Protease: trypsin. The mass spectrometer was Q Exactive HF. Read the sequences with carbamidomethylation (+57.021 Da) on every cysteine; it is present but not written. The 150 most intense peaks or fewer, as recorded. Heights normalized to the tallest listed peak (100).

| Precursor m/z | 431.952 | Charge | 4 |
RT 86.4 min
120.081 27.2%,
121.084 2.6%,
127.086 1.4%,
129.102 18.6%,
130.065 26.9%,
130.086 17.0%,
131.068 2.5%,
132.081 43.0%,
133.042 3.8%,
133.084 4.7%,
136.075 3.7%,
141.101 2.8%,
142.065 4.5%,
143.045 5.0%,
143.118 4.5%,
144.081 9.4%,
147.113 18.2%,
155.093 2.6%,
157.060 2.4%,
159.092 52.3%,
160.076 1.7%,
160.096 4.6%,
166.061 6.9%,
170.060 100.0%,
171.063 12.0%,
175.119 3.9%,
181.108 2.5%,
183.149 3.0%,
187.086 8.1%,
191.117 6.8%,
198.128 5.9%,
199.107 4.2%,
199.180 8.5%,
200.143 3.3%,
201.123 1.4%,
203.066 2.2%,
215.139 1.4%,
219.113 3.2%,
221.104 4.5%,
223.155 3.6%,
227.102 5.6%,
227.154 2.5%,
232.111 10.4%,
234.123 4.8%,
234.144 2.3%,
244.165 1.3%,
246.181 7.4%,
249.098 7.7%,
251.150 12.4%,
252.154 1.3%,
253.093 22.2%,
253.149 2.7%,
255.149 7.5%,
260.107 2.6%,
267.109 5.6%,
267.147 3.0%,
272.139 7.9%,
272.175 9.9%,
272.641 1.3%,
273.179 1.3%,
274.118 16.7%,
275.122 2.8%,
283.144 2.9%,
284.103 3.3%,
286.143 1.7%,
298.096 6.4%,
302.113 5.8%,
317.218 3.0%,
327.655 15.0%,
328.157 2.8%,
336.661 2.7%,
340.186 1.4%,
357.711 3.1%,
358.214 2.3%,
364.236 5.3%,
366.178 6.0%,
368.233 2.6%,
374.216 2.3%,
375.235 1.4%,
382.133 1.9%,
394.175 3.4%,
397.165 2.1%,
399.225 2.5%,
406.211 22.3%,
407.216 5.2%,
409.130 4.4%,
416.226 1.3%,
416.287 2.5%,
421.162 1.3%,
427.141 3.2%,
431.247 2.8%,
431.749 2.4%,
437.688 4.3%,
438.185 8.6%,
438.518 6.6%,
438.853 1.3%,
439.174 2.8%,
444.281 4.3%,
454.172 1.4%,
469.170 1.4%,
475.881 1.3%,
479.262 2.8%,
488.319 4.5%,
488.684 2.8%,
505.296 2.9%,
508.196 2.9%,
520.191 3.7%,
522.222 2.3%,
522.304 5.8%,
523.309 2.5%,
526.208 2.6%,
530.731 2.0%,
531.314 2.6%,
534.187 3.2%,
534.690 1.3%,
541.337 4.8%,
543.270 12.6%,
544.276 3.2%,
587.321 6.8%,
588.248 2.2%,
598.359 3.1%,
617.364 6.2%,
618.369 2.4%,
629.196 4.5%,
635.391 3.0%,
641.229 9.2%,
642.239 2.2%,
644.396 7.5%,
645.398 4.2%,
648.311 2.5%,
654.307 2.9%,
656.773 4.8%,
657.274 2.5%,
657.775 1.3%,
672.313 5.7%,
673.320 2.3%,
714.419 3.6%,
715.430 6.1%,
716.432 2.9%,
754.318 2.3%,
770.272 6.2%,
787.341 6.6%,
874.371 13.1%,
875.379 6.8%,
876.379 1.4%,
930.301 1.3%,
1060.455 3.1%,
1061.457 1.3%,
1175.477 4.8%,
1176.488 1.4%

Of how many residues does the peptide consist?
13 residues in total.

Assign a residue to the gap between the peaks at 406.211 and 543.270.
Here the gap is 137.059, a match for histidine (H) with its residue mass of 137.059.

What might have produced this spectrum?
1. WILHDWSDEHCVK	99%

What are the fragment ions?
y1-H2O 129.102
y1-NH3 130.086
imm(C(cam)) 133.042
y1 147.113
imm(W) 159.092
imm(W) isotope 160.096
y2 246.181
y4²⁺ 272.139
a2 272.175
y4²⁺ isotope 272.641
a2 isotope 273.179
y5-H2O²⁺ 327.655
y5-H2O²⁺ isotope 328.157
y5²⁺ 336.661
internal-ILH 364.236
internal-LHD 366.178
internal-DEH 382.133
y6²⁺ 394.175
internal-HCV 397.165
y3 406.211
y3 isotope 407.216
internal-EHC-H2O 409.130
internal-EHC 427.141
y7²⁺ 437.688
y10³⁺ 438.185
y10³⁺ isotope 438.518
y10³⁺ 2nd isotope 438.853
internal-HDW 439.174
internal-SDEH 469.170
y11³⁺ 475.881
internal-ILHD 479.262
y8-NH3²⁺ 522.222
internal-EHCV 526.208
y8²⁺ 530.731
y4 543.270
y4 isotope 544.276
y9²⁺ 588.248
y5-H2O 654.307
y10²⁺ 656.773
y10²⁺ isotope 657.274
y10²⁺ 2nd isotope 657.775
y5 672.313
y5 isotope 673.320
y6 787.341
y7 874.371
y7 isotope 875.379
y7 2nd isotope 876.379
y8 1060.455
y8 isotope 1061.457
y9 1175.477
y9 isotope 1176.488

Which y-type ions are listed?
y1, y2, y3, y4, y5, y6, y7, y8, y9, y10 and y11.

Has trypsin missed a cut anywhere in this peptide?
It has none.